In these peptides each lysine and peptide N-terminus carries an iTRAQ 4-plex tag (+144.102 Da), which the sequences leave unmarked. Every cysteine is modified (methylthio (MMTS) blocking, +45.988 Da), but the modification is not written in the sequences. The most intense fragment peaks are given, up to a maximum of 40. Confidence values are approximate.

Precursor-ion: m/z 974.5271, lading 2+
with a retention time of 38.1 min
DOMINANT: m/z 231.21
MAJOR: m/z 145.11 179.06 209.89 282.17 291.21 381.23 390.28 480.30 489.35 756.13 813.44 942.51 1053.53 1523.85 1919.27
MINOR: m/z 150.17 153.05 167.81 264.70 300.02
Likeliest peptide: HVVFGEVVEGM[Oxidation]DVVK 99%
Calculated monoisotopic mass: 1947.0379 Da | Mass error: +0.9 ppm | Bonds covered: 7 of 14 | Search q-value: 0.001 | Order taken from the database: F4-E6, V7-D12
Labelled peaks: 145.11: whole tag | 282.17: b1 | 291.21: y1 | 381.23: b2 | 390.28: y2 | 480.30: b3 | 489.35: y3 | 813.44: b6

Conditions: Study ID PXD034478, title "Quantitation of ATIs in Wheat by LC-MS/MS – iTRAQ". The study covers Triticum aestivum and Triticum turgidum subsp. durum. The sample: material: wholemeal flour (grain); extract: total extractable protein (50% 1-propanol, Tris-HCl, DTT), tryptic peptides; itraq mix: control cultivar (114, 116) and ATI-silenced line (115, 117). The peptides result from digestion with trypsin. Instrument of acquisition: Q Exactive HF.